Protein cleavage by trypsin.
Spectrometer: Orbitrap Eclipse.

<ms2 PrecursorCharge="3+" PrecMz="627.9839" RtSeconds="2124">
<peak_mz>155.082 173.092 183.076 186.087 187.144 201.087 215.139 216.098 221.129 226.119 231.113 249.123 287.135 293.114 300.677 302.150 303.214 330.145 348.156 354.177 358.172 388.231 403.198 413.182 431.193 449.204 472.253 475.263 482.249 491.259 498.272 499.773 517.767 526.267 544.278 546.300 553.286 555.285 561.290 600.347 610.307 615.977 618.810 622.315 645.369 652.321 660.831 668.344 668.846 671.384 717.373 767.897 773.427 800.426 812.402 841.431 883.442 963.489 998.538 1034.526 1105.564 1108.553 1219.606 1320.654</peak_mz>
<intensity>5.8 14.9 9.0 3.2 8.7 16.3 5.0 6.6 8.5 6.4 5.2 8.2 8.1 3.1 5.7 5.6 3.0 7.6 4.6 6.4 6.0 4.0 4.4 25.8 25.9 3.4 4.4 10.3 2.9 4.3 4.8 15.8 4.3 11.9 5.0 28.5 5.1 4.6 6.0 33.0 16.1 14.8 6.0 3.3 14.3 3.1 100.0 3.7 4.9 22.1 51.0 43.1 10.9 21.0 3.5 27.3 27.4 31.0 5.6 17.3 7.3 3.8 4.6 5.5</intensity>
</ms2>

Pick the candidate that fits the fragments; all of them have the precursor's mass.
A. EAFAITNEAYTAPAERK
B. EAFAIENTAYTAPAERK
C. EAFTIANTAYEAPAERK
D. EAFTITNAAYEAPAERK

D. Matched b and y fragment ions: 8 for A, 8 for B, 17 for C and 21 for D.

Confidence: very high
Ion assignments: a2 173.092, b2-18 183.076, int(NA) 186.087, int(TI-28) 187.144, b2 201.087, int(TI) 215.139, int(TN) 216.098, int(FT-28) 221.129, int(FT-18) 231.113, int(FT) 249.123, int(TNA) 287.135, int(YE) 293.114, y5^2 300.677, y2 303.214, b3-18 330.145, b3 348.156, int(TNAA) 358.172, b4-18 431.193, b4 449.204, y8^2 482.249, y9^2 517.767, b5-18 544.278, y10^2 553.286, y15^3 561.290, y5 600.347, y11^2 610.307, y12-17^2 652.321, y12^2 660.831, y6 671.384, y13^2 717.373, y14^2 767.897, y7 800.426, y15^2 841.431, y8 963.489, y9 1034.526, y10 1105.564, y11 1219.606, y12 1320.654